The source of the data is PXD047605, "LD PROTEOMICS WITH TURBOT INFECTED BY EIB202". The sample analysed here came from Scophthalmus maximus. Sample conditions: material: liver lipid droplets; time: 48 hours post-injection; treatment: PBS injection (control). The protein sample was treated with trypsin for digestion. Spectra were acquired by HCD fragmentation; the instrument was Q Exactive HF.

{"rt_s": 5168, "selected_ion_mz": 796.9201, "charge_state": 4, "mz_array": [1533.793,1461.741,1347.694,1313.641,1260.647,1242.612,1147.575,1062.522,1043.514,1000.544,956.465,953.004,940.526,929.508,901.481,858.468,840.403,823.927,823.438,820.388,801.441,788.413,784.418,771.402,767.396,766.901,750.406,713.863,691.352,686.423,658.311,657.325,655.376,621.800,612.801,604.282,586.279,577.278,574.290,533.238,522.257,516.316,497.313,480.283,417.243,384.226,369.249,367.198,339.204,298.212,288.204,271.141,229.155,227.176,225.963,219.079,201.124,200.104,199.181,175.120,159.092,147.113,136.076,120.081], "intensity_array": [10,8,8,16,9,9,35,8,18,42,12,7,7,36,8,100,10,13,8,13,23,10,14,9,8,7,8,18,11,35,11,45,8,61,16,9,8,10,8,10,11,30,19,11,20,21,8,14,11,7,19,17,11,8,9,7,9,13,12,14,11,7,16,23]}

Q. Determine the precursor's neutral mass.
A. By the relation M = (m/z − 1.00728) × 4, M is 3183.651 Da.

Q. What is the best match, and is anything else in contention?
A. QAAIISAEGDSQAALLIANSLM[Oxidation]AAGDGLVELR [confident, 99%]

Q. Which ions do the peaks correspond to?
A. 175.120: y1; 288.204: y2; 417.243: y3; 516.316: y4; 686.423: y6; 801.441: y7; 858.468: y8; 929.508: y9; 1000.544: y10; 1147.575: y11; 574.290: y11(2+); 1260.647: y12; 1347.694: y13; 1461.741: y14; 766.901: y15(2+); 823.438: y16(2+); 200.104: b2; 271.141: b3; 384.226: b4; 497.313: b5; 655.376: b7; 784.418: b8; 956.465: b10; 1043.514: b11; 1242.612: b13; 1313.641: b14; 367.198: b4-NH3; 480.283: b5-NH3; 767.396: b8-NH3; 199.181: internal II-CO; 201.124: internal IS; 219.079: internal M[Oxidation]A; 227.176: internal II; 298.212: internal AII; 369.249: internal AAII

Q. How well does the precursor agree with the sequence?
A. The mass error is +2.1 ppm, as the calculated m/z is 796.9184.

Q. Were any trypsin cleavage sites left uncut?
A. It has none.